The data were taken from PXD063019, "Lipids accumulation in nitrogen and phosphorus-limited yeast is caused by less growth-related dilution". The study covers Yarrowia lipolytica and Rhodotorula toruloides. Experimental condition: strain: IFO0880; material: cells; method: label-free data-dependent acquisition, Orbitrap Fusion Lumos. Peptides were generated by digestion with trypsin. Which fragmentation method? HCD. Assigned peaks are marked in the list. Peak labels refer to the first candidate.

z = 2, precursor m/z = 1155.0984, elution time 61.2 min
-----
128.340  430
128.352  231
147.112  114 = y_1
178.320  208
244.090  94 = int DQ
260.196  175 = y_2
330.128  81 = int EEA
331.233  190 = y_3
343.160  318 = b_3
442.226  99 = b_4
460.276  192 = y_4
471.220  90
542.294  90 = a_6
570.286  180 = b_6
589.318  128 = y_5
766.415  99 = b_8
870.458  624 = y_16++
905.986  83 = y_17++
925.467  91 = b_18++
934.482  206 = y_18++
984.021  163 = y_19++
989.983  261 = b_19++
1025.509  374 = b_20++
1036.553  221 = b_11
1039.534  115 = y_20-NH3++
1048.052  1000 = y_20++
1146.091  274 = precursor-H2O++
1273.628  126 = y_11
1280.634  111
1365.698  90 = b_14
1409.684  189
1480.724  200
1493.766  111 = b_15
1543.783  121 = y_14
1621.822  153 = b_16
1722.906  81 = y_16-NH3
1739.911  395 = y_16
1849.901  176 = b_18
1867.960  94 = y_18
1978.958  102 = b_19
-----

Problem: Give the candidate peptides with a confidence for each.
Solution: VDQVGAPVGGRPTMQQVEEALK (99%)

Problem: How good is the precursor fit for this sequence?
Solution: Theory gives m/z 1155.0995; the error is then -1.0 ppm.

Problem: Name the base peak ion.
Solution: The ion y_20++ gives the peak at m/z 1048.052; it corresponds to the last 20 residues (QVGAPVGGRPTMQQVEEALK), charge 2+.

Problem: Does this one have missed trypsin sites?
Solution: Missed cleavages: none.